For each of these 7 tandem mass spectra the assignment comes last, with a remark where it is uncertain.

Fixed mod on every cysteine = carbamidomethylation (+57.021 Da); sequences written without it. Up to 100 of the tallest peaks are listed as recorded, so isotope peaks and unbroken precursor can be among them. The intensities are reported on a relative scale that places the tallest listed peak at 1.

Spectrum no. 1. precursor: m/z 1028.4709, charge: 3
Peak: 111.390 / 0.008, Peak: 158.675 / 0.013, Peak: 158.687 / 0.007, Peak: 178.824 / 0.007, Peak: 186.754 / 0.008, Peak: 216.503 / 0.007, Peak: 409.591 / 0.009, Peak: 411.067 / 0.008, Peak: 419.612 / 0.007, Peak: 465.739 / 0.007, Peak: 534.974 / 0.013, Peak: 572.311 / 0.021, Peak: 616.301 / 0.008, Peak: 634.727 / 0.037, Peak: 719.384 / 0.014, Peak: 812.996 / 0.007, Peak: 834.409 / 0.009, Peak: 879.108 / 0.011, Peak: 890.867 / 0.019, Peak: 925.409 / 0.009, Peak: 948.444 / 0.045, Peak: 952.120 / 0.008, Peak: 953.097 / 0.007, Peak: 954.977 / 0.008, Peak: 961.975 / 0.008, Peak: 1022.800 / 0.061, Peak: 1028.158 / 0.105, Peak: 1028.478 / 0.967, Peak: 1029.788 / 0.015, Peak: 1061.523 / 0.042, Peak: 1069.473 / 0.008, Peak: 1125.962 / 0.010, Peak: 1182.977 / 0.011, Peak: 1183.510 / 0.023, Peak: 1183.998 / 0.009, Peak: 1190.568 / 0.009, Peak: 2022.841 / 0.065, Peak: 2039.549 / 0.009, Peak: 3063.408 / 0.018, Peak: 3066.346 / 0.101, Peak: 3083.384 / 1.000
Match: [-17.0265]-QDGGQNESFKRYEEELEINDFPQTAR
Est. probability: 60%
Lower-ranked matches: n/a
Matched peaks:
- y5, 572.311
- y6, 719.384
- y7, 834.409
- y8, 948.444
- y9, 1061.523
- y10, 1190.568
- b15++, 890.867
- b17, 2022.841
- prec-NH3+++, 1022.800
- prec, 3083.384

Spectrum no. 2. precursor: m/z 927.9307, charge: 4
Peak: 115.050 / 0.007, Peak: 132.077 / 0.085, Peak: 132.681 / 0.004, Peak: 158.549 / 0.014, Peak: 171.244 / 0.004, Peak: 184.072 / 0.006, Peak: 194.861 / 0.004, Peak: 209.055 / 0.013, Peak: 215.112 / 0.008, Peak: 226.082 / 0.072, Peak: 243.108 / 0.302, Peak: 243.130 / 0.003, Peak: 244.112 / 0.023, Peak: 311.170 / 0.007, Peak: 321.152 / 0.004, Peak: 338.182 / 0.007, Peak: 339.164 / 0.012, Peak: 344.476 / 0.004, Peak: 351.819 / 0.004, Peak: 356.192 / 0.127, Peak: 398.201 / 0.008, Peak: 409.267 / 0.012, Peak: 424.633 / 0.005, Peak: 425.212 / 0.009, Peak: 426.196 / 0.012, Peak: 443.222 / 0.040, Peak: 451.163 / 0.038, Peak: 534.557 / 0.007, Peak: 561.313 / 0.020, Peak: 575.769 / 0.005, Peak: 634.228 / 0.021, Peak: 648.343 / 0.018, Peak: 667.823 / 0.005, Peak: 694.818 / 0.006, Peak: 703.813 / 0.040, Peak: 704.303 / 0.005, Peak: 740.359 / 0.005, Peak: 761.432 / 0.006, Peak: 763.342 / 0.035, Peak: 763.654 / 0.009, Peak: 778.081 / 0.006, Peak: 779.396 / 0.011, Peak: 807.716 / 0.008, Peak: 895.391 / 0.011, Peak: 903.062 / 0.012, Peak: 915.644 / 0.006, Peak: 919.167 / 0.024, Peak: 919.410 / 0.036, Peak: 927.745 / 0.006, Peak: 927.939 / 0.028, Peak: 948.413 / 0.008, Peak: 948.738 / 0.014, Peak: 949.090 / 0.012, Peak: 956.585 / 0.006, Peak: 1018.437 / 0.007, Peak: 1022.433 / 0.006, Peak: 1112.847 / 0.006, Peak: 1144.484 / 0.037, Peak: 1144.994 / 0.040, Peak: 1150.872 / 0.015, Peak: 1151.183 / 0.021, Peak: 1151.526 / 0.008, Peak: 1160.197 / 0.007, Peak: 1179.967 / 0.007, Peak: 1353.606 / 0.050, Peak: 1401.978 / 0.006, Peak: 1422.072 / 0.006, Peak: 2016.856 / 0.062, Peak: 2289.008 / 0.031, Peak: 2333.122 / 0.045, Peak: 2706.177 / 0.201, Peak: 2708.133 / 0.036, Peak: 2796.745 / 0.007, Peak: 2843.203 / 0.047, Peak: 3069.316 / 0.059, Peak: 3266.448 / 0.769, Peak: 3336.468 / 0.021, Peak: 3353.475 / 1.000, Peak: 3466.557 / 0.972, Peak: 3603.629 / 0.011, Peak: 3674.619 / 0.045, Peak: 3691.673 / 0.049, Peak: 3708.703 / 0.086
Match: NQLSPVNIHPSYAPSSPSSSNSGSYKGSDCSPIMR
Est. probability: 60%
Lower-ranked matches: n/a
Matched peaks:
- y9, 1022.433
- y10++, 575.769
- y19, 2016.856
- y22++, 1144.484
- y22+++, 763.342
- y26, 2706.177
- y26++, 1353.606
- y27, 2843.203
- y27+++, 948.413
- y31, 3266.448
- y32, 3353.475
- y33, 3466.557
- b2, 243.108
- b3, 356.192
- b4, 443.222
- y32-NH3, 3336.468
- b2-NH3, 226.082
- b3-H2O, 338.182
- b3-NH3, 339.164
- b4-H2O, 425.212
- b4-NH3, 426.196
- a2, 215.112
- internal PVN, 311.170
- internal SPVN, 398.201
- internal PVNIH, 561.313
- b2 M+1, 244.112
- y22++ M+1, 1144.994

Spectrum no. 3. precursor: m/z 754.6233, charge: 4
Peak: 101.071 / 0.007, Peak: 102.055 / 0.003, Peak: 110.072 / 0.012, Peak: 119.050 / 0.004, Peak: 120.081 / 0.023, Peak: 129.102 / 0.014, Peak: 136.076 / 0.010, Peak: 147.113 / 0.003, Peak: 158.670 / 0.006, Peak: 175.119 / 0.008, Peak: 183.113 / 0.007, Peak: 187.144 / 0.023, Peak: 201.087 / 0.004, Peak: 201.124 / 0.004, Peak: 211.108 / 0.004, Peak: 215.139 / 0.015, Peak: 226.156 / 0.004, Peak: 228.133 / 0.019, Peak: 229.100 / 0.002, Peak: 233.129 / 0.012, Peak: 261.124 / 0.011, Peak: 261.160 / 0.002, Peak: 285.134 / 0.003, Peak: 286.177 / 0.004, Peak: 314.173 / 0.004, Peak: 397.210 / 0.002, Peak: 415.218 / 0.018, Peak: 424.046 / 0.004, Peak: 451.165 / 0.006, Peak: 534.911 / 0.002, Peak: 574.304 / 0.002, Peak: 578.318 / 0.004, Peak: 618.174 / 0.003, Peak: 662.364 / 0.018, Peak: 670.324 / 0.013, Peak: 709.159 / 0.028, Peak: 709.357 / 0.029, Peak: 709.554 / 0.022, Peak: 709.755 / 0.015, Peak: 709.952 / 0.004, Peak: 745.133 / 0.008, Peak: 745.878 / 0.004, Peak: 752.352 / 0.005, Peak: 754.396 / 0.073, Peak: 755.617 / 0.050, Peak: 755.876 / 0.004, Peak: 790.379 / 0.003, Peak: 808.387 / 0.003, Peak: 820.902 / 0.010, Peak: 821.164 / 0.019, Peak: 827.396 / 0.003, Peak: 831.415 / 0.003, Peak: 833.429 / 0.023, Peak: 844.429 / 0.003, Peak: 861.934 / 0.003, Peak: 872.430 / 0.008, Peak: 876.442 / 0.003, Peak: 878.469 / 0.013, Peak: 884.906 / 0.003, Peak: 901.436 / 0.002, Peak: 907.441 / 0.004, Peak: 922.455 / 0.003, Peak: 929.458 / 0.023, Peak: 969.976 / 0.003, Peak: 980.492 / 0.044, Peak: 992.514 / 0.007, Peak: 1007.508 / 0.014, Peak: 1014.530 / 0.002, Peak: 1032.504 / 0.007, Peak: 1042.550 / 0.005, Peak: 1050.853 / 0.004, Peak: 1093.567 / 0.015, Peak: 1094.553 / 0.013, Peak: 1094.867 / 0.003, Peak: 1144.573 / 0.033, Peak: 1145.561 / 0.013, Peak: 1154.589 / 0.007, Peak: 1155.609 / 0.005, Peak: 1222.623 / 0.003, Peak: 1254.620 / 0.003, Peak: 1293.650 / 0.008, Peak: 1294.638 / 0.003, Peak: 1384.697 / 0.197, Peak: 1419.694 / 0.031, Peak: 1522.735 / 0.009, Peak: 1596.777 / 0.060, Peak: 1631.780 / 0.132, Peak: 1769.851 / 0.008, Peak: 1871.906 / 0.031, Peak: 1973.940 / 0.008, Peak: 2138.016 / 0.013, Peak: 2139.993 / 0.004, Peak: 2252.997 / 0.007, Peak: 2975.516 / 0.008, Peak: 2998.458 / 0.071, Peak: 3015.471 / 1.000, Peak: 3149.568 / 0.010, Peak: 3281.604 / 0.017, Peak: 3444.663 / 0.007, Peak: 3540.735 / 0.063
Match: RREIENMILNDPDFQHEDLNFLTR
Est. probability: 90%
Lower-ranked matches: n/a
Error: -0.9 ppm
Bond coverage: 11 of 23
Source protein: Peroxisomal acyl-coenzyme A oxidase 1 (ACOX1, Q15067)
Matched peaks:
- y1, 175.119
- y7, 878.469
- y8, 1007.508
- y9, 1144.573
- y11, 1419.694
- y13, 1631.780
- y16, 1973.940
- b7, 929.458
- b8, 1042.550
- b9++, 578.318
- b11, 1384.697
- b13, 1596.777
- b14++, 872.430
- b15, 1871.906
- b16+++, 670.324
- b17, 2138.016
- b20+++, 827.396
- y10-H2O, 1254.620
- b13-NH3++, 790.379
- prec, 3015.471
- immonium Q, 101.071
- immonium E, 102.055
- immonium H, 110.072
- immonium F, 120.081

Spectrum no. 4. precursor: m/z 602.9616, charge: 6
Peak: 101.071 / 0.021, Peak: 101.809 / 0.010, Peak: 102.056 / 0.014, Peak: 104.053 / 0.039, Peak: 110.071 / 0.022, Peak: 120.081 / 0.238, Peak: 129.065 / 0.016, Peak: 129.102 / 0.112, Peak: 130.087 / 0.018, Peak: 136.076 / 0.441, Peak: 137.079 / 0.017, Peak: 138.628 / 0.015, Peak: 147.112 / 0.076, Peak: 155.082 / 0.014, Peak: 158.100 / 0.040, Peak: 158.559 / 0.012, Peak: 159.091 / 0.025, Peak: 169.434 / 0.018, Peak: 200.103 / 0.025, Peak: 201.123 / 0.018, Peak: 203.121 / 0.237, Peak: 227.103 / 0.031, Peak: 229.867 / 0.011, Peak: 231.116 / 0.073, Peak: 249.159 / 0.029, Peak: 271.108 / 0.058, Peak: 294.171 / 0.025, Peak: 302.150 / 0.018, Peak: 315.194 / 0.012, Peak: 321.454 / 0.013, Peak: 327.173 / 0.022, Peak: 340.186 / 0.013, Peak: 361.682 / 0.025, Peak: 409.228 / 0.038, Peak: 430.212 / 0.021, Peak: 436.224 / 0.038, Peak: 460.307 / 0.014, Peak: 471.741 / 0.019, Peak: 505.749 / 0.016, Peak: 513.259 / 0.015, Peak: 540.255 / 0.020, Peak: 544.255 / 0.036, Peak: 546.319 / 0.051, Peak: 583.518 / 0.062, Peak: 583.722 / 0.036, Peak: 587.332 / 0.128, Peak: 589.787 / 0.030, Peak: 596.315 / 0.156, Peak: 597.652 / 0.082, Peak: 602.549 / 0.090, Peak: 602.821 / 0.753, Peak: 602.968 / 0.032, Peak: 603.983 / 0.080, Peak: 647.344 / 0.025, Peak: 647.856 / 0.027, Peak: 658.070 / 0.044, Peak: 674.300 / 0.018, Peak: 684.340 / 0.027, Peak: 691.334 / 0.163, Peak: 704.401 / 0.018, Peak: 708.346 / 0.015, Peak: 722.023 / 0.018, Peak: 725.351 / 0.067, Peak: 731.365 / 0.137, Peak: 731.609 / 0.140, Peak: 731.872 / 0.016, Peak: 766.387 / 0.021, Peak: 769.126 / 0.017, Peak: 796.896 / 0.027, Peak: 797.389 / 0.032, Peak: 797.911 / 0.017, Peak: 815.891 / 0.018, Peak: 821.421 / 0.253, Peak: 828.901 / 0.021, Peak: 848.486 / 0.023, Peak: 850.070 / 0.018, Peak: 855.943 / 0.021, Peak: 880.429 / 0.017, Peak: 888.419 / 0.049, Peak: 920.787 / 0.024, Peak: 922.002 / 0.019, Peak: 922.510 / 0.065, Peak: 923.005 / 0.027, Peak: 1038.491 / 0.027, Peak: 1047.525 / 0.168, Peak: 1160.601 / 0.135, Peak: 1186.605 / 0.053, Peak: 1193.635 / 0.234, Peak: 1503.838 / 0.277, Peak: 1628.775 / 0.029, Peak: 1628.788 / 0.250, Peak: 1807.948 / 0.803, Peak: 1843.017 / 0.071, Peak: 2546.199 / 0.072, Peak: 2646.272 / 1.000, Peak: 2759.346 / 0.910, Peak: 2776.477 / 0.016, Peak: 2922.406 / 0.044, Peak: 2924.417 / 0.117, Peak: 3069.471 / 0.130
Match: MVAGANFYIVGRDPAGMPHPETGKDLYEPSHGAK
Est. probability: 90%
Lower-ranked matches: n/a
Error: -0.8 ppm
Bond coverage: 12 of 33
Source protein: Bifunctional 3'-phosphoadenosine 5'-phosphosulfate synthase 1 (PAPSS1, O43252)
Matched peaks:
- y1, 147.112
- y6, 596.315
- y7, 725.351
- y8, 888.419
- y15, 1628.788
- y25, 2646.272
- y26, 2759.346
- y27, 2922.406
- y28, 3069.471
- b2, 231.116
- b3, 302.150
- b5, 430.212
- b6, 544.255
- y1-H2O, 129.102
- y1-NH3, 130.087
- y2-NH3, 201.123
- b7-NH3, 674.300
- a2, 203.121
- internal AG-CO, 101.071
- internal AG, 129.065
- internal AGA, 200.103
- internal PE, 227.103
- immonium E, 102.056
- immonium M, 104.053
- immonium H, 110.071
- immonium F, 120.081
- immonium Y, 136.076
- immonium Y M+1, 137.079

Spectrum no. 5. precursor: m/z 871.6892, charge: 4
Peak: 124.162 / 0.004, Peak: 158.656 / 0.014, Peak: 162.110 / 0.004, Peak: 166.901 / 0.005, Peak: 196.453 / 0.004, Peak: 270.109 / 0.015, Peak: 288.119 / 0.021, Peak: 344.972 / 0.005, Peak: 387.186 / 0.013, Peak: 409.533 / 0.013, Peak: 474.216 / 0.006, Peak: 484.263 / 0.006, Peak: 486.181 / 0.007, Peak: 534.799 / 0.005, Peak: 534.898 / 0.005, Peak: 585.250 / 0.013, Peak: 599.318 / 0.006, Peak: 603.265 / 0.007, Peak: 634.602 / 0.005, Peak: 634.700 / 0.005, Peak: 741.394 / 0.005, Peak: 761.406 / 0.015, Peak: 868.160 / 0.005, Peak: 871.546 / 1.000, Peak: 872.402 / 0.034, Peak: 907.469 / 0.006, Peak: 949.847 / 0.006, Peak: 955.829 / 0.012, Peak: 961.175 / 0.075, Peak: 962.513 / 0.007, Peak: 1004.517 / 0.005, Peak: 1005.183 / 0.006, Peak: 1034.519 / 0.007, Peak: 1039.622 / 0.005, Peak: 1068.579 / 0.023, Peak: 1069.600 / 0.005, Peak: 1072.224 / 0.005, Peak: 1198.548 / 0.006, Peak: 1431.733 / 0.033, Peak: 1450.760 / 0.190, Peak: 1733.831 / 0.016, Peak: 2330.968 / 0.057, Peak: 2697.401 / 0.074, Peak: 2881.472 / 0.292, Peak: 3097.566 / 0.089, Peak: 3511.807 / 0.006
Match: GTEVSEPSPPVRDPEGVTQAPGVEPSNGLEKPAR
Est. probability: 90%
Lower-ranked matches: n/a
Error: -0.0 ppm
Bond coverage: 10 of 33
Source protein: RNA polymerase II subunit A C-terminal domain phosphatase (CTDP1, Q9Y5B0)
Matched peaks:
- y10, 1068.579
- y10++, 534.799
- y11++, 599.318
- y14, 1450.760
- y14+++, 484.263
- y15++, 761.406
- y26, 2697.401
- y28, 2881.472
- y28+++, 961.175
- y30, 3097.566
- b3, 288.119
- b4, 387.186
- b5, 474.216
- b6, 603.265
- b17, 1733.831
- b3-H2O, 270.109
- b6-H2O, 585.250

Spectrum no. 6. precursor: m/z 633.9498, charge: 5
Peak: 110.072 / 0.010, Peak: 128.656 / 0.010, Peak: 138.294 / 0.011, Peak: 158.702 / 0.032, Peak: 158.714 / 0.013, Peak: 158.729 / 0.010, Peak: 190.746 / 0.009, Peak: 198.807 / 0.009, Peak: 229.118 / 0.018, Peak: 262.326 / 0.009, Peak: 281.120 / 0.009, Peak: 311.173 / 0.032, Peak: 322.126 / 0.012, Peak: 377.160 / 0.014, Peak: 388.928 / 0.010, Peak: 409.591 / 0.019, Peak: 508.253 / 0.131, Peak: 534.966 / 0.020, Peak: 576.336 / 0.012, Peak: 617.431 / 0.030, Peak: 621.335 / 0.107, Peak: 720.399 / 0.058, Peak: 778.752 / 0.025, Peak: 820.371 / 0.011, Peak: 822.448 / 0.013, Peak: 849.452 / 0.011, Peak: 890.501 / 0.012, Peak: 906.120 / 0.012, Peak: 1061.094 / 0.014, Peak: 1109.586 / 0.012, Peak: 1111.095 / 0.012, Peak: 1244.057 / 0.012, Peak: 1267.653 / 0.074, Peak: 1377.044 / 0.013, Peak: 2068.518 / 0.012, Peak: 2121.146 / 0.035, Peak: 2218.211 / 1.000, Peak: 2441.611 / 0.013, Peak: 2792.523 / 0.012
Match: HEQILVLDPPTDLKFKGPFTDVVTTNLK
Est. probability: 90%
Lower-ranked matches: n/a
Error: +0.1 ppm
Bond coverage: 7 of 27
Source protein: Vesicle-associated membrane protein-associated protein A (VAPA, Q9P0L0)
Matched peaks:
- y5, 576.336
- y19, 2121.146
- y19++, 1061.094
- y20, 2218.211
- b4, 508.253
- b5, 621.335
- b5++, 311.173
- b6, 720.399
- b25, 2792.523
- b3-H2O, 377.160
- internal LD, 229.118
- immonium H, 110.072

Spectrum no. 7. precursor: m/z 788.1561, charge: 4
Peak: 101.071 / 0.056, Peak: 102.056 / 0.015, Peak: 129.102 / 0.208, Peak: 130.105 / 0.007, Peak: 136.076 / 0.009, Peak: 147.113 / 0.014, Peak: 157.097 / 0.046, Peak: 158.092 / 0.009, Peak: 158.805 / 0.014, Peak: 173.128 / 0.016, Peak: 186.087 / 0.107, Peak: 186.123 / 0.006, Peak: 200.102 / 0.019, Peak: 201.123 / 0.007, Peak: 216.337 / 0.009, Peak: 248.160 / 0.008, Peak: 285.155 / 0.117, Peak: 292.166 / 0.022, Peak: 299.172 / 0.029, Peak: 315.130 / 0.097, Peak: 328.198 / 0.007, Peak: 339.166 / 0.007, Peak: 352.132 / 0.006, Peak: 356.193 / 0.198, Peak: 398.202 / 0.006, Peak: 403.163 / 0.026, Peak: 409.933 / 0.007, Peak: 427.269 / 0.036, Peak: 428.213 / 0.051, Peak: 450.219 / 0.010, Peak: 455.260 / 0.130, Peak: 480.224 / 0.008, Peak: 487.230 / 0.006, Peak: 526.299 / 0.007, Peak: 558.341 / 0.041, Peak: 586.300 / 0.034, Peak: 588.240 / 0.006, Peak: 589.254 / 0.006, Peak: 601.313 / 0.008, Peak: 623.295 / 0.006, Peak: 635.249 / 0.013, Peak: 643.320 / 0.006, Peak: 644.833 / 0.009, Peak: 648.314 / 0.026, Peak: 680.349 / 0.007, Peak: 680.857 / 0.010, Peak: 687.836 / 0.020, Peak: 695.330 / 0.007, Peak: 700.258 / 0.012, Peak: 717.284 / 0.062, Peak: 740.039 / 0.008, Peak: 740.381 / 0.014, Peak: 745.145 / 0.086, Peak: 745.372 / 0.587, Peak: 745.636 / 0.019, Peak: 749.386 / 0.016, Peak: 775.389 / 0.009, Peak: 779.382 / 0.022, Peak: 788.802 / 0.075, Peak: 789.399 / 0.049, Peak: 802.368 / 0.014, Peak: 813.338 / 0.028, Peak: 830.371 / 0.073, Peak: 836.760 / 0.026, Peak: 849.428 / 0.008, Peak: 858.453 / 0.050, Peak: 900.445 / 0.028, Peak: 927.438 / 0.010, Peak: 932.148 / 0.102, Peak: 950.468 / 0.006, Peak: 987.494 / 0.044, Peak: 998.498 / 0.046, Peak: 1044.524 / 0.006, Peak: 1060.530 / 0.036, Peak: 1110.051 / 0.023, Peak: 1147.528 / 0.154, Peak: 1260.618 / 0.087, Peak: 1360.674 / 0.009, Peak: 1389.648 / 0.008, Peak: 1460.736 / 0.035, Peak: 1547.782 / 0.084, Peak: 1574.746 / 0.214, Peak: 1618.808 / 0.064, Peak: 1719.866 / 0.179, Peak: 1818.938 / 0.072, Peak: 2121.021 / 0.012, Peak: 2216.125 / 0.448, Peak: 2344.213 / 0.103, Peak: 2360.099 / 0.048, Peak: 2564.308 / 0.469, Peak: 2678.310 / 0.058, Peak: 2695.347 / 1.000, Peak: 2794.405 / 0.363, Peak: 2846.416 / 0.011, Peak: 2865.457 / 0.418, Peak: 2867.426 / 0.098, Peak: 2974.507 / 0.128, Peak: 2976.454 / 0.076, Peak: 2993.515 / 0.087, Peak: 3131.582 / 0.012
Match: GVQAVMGYKPGSGVVTASTASSENGAGKPWKK
Est. probability: 90%
Lower-ranked matches: n/a
Error: -0.7 ppm
Bond coverage: 18 of 31
Source protein: Large subunit GTPase 1 homolog (LSG1, Q9H089)
Matched peaks:
- y1, 147.113
- y4, 558.341
- y11++, 601.313
- y12++, 644.833
- y13++, 680.349
- y14, 1460.736
- y15, 1547.782
- y16, 1618.808
- y17, 1719.866
- y18, 1818.938
- y23, 2216.125
- y24, 2344.213
- y26, 2564.308
- y27, 2695.347
- y28, 2794.405
- y28+++, 932.148
- y29, 2865.457
- y30, 2993.515
- y30+++, 998.498
- b2, 157.097
- b3, 285.155
- b4, 356.193
- b5, 455.260
- b6, 586.300
- b7, 643.320
- y27-NH3, 2678.310
- y30-NH3, 2976.454
- b4-NH3, 339.166
- a2, 129.102
- a4, 328.198
- a5, 427.269
- internal VT-CO, 173.128
- internal GAG, 186.087
- internal GK, 186.123
- internal QA, 200.102
- internal VT, 201.123
- internal YK, 292.166
- internal VQA, 299.172
- internal MGY, 352.132
- internal PGSGV, 398.202
- internal MGYK, 480.224
- immonium Q, 101.071
- immonium E, 102.056
- immonium Y, 136.076
- a2 M+1, 130.105

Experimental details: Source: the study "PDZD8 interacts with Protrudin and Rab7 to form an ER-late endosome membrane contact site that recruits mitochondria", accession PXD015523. Sample source (organism): Homo sapiens. The study identifies interaction partners of the ER protein PDZD8 and of Protrudin (ZFYVE27) to characterise an ER–late endosome membrane contact site. Endogenous proteins were immunoprecipitated from crosslinked HCT116 cells with anti-PDZD8 or anti-Protrudin antibodies, or without antibody as control, in three biological replicates each, and analysed by label-free mass spectrometry. Proteolytic enzyme: trypsin. Analysis was carried out on Q Exactive Plus. Fragment peaks have been charge-reduced to 1+ wherever their charge could be determined.